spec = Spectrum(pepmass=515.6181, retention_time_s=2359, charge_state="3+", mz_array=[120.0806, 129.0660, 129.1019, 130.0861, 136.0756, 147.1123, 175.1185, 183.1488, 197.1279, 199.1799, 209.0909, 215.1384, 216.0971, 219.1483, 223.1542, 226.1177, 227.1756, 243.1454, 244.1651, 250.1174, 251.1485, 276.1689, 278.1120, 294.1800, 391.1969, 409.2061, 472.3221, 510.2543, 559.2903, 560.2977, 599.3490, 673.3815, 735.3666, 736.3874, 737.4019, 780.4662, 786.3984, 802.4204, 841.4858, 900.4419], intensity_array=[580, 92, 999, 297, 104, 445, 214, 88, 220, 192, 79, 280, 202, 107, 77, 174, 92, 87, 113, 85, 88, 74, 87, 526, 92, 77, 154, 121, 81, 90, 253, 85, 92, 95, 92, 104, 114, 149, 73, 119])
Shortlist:
#1 EISQFVNKPNLQK: 0.90
Modified residues: none
Chemical formula: C69H113N19O21
Monoisotopic mass: 1543.8358 Da
Precursor mass error: -2.2 ppm
Intensity explained: 41%
Cleavages seen: 3 of 12
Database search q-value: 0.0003
Organism: Mus musculus
Precursor neutral mass: 1543.832 Da
Order not fixed by the main ion series: E1-V6, N7-K8, P9-Q12
Annotated peaks: 147.1123 y1 +K, 599.3490 y5, 841.4858 y7 +NK, 129.1019 y1-18, 130.0861 y1-17, 215.1384 a2, 120.0806 immonium F
Likely interfering peptide: KNYLTDFK/2 at m/z 514.77, with 243.1454 b2, 294.1800 y2, 409.2061 y3, 510.2543 y4, 735.3666 b6, 786.3984 y6, 900.4419 y7

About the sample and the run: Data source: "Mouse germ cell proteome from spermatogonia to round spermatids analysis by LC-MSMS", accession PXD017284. Species sampled: Mus musculus. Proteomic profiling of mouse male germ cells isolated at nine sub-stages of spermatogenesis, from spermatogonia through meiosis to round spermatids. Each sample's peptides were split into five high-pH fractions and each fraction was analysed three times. Recorded for this sample: material: male germ cells; fraction: fraction 4. The protease used was trypsin. For these measurements the instrument was Q Exactive HF and fragmentation was done by HCD.